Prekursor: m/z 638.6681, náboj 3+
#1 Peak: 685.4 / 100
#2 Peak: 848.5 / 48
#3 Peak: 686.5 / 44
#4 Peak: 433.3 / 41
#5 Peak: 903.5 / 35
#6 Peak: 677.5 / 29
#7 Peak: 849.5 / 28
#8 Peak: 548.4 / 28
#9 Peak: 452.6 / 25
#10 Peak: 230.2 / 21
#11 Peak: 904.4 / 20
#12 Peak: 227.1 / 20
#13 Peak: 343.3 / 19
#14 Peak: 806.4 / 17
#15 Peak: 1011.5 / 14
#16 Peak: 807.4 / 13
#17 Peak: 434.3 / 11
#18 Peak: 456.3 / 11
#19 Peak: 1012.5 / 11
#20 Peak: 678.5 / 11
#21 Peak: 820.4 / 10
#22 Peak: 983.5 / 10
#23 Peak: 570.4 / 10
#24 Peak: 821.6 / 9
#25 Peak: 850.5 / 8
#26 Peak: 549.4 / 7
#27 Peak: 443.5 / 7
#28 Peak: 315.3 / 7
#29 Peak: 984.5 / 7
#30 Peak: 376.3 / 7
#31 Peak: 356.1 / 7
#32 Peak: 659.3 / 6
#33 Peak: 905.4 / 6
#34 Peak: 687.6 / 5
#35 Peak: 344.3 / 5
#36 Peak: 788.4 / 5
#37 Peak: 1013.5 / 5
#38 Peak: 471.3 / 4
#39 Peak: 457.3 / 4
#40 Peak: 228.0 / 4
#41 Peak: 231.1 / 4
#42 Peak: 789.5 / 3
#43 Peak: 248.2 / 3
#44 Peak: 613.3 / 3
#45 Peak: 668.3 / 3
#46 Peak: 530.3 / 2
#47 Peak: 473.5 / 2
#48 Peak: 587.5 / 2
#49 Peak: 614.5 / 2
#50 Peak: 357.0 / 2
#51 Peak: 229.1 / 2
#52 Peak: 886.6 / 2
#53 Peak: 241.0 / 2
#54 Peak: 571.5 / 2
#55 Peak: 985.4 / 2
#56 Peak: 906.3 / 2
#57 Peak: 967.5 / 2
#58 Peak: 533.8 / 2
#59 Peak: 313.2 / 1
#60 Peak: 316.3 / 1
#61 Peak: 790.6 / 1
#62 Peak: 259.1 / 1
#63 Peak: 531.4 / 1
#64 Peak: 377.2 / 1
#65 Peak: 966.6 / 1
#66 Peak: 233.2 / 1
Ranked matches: {"[+229.1629]-IINDYYPEEDGK[+229.1629]": "99%"}
Molecular formula: C81[13C]8H134N16[15N]2O28
Precursor mass error: +0.0 ppm
Matched intensity: 75%
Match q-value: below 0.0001
From protein: Eukaryotic translation initiation factor 3 subunit B (Eif3b, Q8JZQ9)
Location: 206-217
Observed mass: 1912.982 Da
Peak identities: b4+ at 685.4; b5+ at 848.5; b4+ iso1 at 686.5; y2+ at 433.3; y6+ at 903.5; y4+ at 677.5; b5+ iso1 at 849.5; y3+ at 548.4; y6++ at 452.6; y6+ iso1 at 904.4; b1+ at 343.3; y5+ at 806.4; b6+ at 1011.5; y2+ iso1 at 434.3; b2+ at 456.3; b6+ iso1 at 1012.5; y4+ iso1 at 678.5; b3+ at 570.4; y3+ iso1 at 549.4; a1+ at 315.3; y1+ at 376.3; y4-H2O+ at 659.3; y5-H2O+ at 788.4; b2+ iso1 at 457.3; b4-NH3+ at 668.3; y3-H2O+ at 530.3; b3+ iso1 at 571.5; y1+ iso1 at 377.2

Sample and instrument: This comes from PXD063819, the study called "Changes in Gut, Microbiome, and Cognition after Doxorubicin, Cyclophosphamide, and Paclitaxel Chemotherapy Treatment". Material from Mus musculus was analysed. Protein digestion was performed with trypsin. The mass spectrometer used for acquisition was Orbitrap Eclipse. The fragment scans are low resolution (about ±0.5 m/z).